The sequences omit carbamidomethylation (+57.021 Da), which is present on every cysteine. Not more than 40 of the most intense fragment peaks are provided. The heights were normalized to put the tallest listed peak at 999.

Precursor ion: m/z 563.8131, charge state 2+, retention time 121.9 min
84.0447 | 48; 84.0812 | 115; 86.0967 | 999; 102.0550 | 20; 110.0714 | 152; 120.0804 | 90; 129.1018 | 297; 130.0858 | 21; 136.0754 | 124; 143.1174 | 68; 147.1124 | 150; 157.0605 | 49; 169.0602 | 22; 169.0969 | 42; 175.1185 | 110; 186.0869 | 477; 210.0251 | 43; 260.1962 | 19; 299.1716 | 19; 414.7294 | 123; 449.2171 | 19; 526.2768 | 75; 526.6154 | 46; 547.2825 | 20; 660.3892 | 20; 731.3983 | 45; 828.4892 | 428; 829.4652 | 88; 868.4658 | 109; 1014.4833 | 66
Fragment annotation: 86.0967 (L/I immonium), 169.0602 (b2-17), 169.0969 (PA internal), 175.1185 (y1), 186.0869 (b2), 299.1716 (b3), 414.7294 (y8^2), 547.2825 (y5), 731.3983 (y7)
Ranking:
1) ANLPALVTGDR: 0.99
Chemical formula: C48H83N15O16
Precursor error: -2.3 ppm
Matched intensity: 48%
Cleavages seen: 5 of 10
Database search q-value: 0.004
Protein's organism: Pseudomonas putida
Measured neutral mass: 1125.612 Da
Residues the ladder does not order: A1-N2, A5-L6, V7-D10

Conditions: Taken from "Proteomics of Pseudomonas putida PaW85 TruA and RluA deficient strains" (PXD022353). Sample organism: Pseudomonas putida KT2440. Sample conditions: strain: PaW85 (KT2440 isogenic); material: whole cells; genotype: rluA deletion; medium: M9 glucose + casamino acids; time: mid-log phase. Digestion protease: trypsin. The peptides were measured on LTQ Orbitrap XL.